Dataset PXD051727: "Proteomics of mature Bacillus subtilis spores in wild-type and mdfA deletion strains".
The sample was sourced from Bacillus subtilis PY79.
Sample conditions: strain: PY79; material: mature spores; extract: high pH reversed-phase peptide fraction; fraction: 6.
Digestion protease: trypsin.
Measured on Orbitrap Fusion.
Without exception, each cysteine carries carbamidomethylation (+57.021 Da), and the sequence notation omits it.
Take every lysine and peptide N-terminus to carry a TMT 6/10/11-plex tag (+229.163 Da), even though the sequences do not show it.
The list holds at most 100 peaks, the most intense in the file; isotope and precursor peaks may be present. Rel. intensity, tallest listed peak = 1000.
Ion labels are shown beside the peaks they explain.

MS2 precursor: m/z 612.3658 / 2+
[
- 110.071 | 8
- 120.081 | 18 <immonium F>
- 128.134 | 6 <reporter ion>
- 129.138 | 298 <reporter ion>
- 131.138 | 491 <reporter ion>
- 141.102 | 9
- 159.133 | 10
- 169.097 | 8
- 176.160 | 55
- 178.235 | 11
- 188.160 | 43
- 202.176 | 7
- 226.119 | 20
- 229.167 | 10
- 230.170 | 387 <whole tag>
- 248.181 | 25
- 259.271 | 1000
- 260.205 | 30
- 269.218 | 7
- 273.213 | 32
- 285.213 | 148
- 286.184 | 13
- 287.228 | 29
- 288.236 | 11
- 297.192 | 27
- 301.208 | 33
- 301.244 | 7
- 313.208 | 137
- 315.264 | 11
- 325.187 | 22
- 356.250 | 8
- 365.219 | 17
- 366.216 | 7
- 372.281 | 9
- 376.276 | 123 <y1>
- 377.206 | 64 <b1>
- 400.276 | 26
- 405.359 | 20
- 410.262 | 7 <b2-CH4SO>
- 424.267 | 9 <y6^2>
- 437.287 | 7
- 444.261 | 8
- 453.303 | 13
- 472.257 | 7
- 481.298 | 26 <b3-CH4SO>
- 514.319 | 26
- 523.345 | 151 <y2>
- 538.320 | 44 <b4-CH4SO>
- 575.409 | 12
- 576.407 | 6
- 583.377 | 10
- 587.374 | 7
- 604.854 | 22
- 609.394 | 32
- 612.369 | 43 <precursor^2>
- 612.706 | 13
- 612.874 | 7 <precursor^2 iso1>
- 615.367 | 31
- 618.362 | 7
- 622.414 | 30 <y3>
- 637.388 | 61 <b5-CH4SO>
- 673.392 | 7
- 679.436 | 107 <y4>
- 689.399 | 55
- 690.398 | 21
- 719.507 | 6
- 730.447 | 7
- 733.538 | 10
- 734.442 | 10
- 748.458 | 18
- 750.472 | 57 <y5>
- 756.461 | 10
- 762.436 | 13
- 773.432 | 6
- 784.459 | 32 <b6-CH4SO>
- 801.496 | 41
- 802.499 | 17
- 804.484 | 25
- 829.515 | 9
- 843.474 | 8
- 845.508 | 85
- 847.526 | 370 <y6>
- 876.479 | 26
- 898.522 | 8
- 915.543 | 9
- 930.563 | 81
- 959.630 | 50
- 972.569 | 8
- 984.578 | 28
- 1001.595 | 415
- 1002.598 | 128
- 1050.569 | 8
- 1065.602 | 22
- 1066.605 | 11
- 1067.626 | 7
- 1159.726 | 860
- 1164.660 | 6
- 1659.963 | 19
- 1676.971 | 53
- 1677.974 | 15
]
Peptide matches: {"M[Oxidation]PAGVFK": "confident"}
PTMs: oxidation on M1 | Chemical formula: C51[13C]8H96N10[15N]2O13S | Stretches of unproven order: none
Probably mixed in: AVNTFNPEKK, 3+, precursor 612.37. Ions: 400.28 (b2); 514.32 (b3); 615.37 (b4); 733.54 (y2); 762.44 (b5); 876.48 (b6); 959.63 (y4)